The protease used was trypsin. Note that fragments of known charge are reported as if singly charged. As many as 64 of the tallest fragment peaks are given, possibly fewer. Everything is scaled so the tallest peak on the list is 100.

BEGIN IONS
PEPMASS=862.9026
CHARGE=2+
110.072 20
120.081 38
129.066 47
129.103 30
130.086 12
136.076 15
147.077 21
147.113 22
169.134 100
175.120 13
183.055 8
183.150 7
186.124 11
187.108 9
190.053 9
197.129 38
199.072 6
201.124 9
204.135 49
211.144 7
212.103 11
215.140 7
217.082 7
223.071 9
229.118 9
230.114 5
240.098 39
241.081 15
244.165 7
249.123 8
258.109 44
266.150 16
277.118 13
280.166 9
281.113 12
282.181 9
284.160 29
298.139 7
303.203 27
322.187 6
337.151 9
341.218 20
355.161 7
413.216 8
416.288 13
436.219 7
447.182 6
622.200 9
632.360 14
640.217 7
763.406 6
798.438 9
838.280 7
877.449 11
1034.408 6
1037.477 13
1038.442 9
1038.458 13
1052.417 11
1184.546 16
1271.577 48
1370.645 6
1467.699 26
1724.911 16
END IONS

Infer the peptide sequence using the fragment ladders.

Neutral mass 1723.791 Da (precursor m/z 862.9026, 2+).

The y series goes from the C-terminus, and its starting value is water plus a proton (19.018):
y1 147.113: +128.095 = K
y2 204.135: +57.022 = G
y3 303.203: +99.068 = V
y4 416.288: +113.085 = L/I
y6 632.360: +216.072 = a mass that would fit D + T, or E + S
y7 763.406: +131.046 = M
y8 877.449: +114.043 = N
y9 1037.477: +160.028 = C(+57.02)
y10 1184.546: +147.069 = F
y11 1271.577: +87.031 = S
y12 1370.645: +99.068 = V
y13 1467.699: +97.054 = P
Step from the last y ion to MH+: 257.10 = a mass that would fit A + W, or C(+57.02) + P, or E + Q

Reading from the N-terminal end, the b series starts at a proton (1.007):
b2 258.109: +257.102 = a mass that would fit A + W, or C(+57.02) + P, or E + Q
b3 355.161: +97.052 = P

These steps get as far as {257.102}PVSFC(cam)NM{216.072}LVGK, leaving the gaps open. Each L may be isoleucine.

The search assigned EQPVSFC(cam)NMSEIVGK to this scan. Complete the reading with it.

The gap of 257.102 is EQ, calculated 257.101.
The gap of 216.072 is SE, calculated 216.075.
Calculated mass 1723.791 Da; observed 1723.791 Da.

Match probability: 99%
Peaks accounted for:
120.08 imm F
129.10 y1-H2O
130.09 y1-NH3
147.11 y1
169.13 int(PV-CO)
186.12 y2-H2O
187.11 y2-NH3
197.13 int(PV)
199.07 int(SE-H2O)
204.14 y2
217.08 int(SE)
230.11 a2
240.10 b2-H2O
241.08 b2-NH3
258.11 b2
266.15 int(PVS-H2O)
284.16 int(PVS)
303.20 y3
337.15 b3-H2O
355.16 b3
416.29 y4
436.22 b4-H2O
632.36 y6
763.41 y7
877.45 y8
1037.48 y9
1184.55 y10
1271.58 y11
1370.65 y12
1467.70 y13